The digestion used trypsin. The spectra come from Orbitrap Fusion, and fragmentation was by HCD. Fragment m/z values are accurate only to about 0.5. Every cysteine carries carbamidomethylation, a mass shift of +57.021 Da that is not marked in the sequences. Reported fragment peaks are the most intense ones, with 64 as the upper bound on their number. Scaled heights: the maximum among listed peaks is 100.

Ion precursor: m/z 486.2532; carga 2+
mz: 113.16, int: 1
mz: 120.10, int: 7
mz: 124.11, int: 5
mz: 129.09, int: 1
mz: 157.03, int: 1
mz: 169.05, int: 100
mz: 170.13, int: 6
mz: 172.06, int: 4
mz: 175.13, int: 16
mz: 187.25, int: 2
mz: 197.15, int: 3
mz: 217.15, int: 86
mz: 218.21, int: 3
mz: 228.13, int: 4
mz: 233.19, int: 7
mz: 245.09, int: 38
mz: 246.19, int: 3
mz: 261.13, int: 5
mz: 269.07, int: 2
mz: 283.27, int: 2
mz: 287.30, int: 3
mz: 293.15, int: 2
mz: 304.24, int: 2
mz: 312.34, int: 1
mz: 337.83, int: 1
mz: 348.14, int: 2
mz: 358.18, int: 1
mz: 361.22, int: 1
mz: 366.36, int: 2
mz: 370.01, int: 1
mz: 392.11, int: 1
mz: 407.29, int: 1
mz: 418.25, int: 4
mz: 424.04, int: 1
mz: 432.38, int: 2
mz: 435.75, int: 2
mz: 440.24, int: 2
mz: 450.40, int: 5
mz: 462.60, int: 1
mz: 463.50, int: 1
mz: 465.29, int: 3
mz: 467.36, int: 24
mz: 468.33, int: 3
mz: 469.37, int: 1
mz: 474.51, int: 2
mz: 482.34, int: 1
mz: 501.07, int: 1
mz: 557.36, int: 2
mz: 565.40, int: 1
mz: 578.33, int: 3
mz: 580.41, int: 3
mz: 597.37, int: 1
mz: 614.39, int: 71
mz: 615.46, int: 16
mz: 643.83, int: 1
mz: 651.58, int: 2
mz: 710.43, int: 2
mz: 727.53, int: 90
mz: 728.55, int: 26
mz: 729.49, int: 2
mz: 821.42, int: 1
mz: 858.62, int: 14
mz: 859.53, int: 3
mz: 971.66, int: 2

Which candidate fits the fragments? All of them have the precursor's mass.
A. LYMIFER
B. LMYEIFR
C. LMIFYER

C, namely LMIFYER.

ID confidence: very high
What each peak is:
mz,ion
120.10,immonium F
175.13,y1
217.15,a2
245.09,b2
287.30,y2-NH3
304.24,y2
450.40,y3-NH3
467.36,y3
468.33,y3 isotope
614.39,y4
615.46,y4 isotope
727.53,y5
728.55,y5 isotope
858.62,y6
859.53,y6 isotope